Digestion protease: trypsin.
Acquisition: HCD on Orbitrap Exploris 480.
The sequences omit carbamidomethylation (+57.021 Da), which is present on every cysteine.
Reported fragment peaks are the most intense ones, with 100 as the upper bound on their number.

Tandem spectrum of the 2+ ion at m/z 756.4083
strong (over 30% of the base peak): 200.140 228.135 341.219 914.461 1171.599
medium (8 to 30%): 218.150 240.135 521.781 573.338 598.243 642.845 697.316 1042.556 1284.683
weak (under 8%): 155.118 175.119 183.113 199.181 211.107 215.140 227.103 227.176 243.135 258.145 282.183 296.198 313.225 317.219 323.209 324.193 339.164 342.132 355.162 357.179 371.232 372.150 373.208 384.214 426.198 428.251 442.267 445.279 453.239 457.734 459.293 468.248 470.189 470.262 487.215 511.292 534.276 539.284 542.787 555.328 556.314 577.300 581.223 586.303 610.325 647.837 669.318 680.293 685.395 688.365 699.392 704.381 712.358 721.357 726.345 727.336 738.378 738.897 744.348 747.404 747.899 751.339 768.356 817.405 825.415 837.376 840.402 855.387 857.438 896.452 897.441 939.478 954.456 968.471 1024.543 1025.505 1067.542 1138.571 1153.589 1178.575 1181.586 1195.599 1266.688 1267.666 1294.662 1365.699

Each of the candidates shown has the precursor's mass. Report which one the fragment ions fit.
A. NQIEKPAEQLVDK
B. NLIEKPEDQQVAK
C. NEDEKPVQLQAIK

Chosen: B (NLIEKPEDQQVAK). Number of matched b and y ions: 2 for A, 25 for B and 4 for C.

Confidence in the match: high
Marked peaks: 199.18 internal LI-CO; 200.14 a2; 211.11 b2-NH3; 215.14 internal IE-CO; 218.15 y2; 227.10 internal PE; 227.18 internal LI; 228.14 b2; 240.14 internal EK-H2O; 243.14 internal IE; 258.15 internal EK; 313.23 a3; 317.22 y3; 323.21 b3-H2O; 324.19 b3-NH3; 341.22 b3; 342.13 internal PED; 371.23 internal IEK; 372.15 internal DQQ; 428.25 y4-NH3; 442.27 a4; 445.28 y4; 453.24 b4-NH3; 457.73 y8++; 470.19 internal PEDQ; 470.26 b4; 521.78 y9++; 534.28 b9++; 556.31 y5-NH3; 573.34 y5; 577.30 y10-H2O++; 586.30 y10++; 642.85 y11++; 647.84 b11++; 688.37 y6; 697.32 internal PEDQQV; 699.39 y12++; 747.40 precursor-H2O++; 747.90 precursor-NH3++; 817.41 y7; 896.45 y8-H2O; 897.44 y8-NH3; 914.46 y8; 939.48 b8; 1024.54 y9-H2O; 1042.56 y9; 1067.54 b9; 1153.59 y10-H2O; 1171.60 y10; 1178.58 b10-NH3; 1195.60 b10; 1267.67 y11-NH3; 1284.68 y11; 1294.66 b11; 1365.70 b12